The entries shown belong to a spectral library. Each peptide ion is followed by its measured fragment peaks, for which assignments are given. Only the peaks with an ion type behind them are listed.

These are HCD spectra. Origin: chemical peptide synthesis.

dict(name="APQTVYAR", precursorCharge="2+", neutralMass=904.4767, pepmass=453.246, mz=[609.34,737.39,417.73,409.22,141.10,226.12,508.29,720.37,408.72,360.20,169.10,173.13,175.12,101.07,719.38,246.16,198.12,136.08,834.45,392.19,327.17,201.12,229.13,309.16,279.15,591.32,297.16,158.09,380.19,398.20,212.10,444.74,426.24,230.11,112.09,269.16], intensity=[100,80,62,59,28,28,27,25,20,19,16,16,15,12,11,9,9,6,6,5,5,4,3,3,3,3,3,3,2,2,2,2,2,2,1,1], label=["y5","y6","y7(2+)","y3","a2","internal PQ","y4","y6-NH3","y7-H2O(2+)","y6-H2O(2+)","b2","internal TV-CO","y1","imm Q","y6-H2O","y2","internal PQ-CO","imm Y","y7","y3-NH3","internal PQT","internal TV","y2-NH3","internal PQT-H2O","b3-H2O","y5-H2O","b3","y1-NH3","b4-H2O","b4","internal QT-H2O","precursor-NH3(2+)","internal PQTV","internal QT","imm R-NH3","a3"])
Confidence: very strong, 99%

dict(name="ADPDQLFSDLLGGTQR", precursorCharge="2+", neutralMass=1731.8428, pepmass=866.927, mz=[773.90,1093.56,946.49,518.27,640.29,1206.65,787.36,631.35,858.41,857.93,1215.58,859.46,461.25,1102.50,341.14,527.21,744.43,764.88,874.39,989.42,1449.71,454.22,667.86,213.09,175.12], intensity=[100,36,24,21,21,16,14,12,11,10,7,7,7,6,6,5,5,5,5,4,4,3,3,3,3], label=["y14(2+)","y10","y9","y5","b6","y11","b7","y6","precursor-NH3(2+)","precursor-H2O(2+)","b11","y8","y4","b10","internal PDQ","b5","y7","y14-H2O(2+)","b8","b9","y13","internal PDQL","y12(2+)","internal DP","y1"])
Confidence: very strong, 99%

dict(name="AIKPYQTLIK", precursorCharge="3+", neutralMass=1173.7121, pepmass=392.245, mz=[157.13,129.10,495.80,862.50,487.29,474.33,147.11,260.20,845.48,844.49,486.80,185.13,431.75,215.14,242.19,130.09,373.28,136.08,517.28,573.34,765.45,602.39,187.14,423.25,389.18,261.12,716.39,233.13,603.31,422.75,552.35,584.37,226.16,490.23,386.24,292.69], intensity=[100,98,72,60,43,42,34,28,23,21,20,19,17,16,15,14,13,10,10,9,9,8,8,7,6,6,6,6,6,6,4,4,4,4,3,3], label=["a2","y1-H2O","y8(2+)","y7","y8-NH3(2+)","y4","y1","y2","y7-NH3","y7-H2O","y8-H2O(2+)","b2","y7(2+)","internal TL","y2-H2O","y1-NH3","y3","imm Y","internal KPYQ","b5","y6","y5","y3(2+)","y7-NH3(2+)","internal PYQ","internal PY","internal PYQTLI","internal PY-CO","internal PYQTL","y7-H2O(2+)","y9(2+)","y5-H2O","internal KP","internal PYQT","precursor-H2O(3+)","y5-H2O(2+)"])
Confidence: very strong, 99%

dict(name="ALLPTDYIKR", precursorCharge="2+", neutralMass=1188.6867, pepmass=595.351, mz=[892.49,446.75,185.13,157.13,503.29,795.44,579.36,694.39,1005.57,175.12,298.21,437.74,875.47,874.48,398.22,199.11,494.29,171.11,314.13,477.20,416.30,590.28,389.22,303.21,183.15,211.14], intensity=[100,87,49,21,20,15,11,10,10,7,6,4,3,3,3,3,3,2,2,2,2,2,2,2,1,1], label=["y7","y7(2+)","b2","a2","y8(2+)","y6","y4","y5","y8","y1","b3","y7-H2O(2+)","y7-NH3","y7-H2O","y6(2+)","internal PT","y8-H2O(2+)","internal PT-CO","internal PTD","internal PTDY","y3","internal PTDYI","y6-H2O(2+)","y2","internal LP-CO","internal LP"])
Confidence: very strong, 99%

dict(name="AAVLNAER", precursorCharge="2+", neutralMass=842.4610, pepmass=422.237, mz=[602.33,489.24,701.39,242.15,143.08,115.09,185.16,375.20,213.16,175.12,351.20,772.43,143.12,472.21,301.67,585.30,304.16,171.11,355.23,292.66,327.24,684.37,228.13], intensity=[100,72,44,26,22,15,13,9,9,7,6,5,4,4,4,4,4,4,2,2,1,1,1], label=["y5","y4","y6","b3","b2","a2","internal VL-CO","y3","internal VL","y1","y6(2+)","y7","internal AV-CO","y4-NH3","y5(2+)","y5-NH3","y2","internal AV","b4","y5-H2O(2+)","a4","y6-NH3","internal LN"])
Confidence: very strong, 99%

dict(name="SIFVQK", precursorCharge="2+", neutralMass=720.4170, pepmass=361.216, mz=[173.13,521.31,120.08,258.14,275.17,201.12,257.16,219.15,374.24,147.11,247.14,129.10,101.07,228.13,261.16,130.09,348.19,200.14], intensity=[100,42,19,15,14,11,9,8,8,6,5,4,4,2,2,2,1,1], label=["a2","y4","imm F","y2-NH3","y2","b2","y2-H2O","internal FV-CO","y3","y1","internal FV","y1-H2O","imm Q","internal VQ","y4(2+)","y1-NH3","b3","internal VQ-CO"])
Confidence: strong, 85%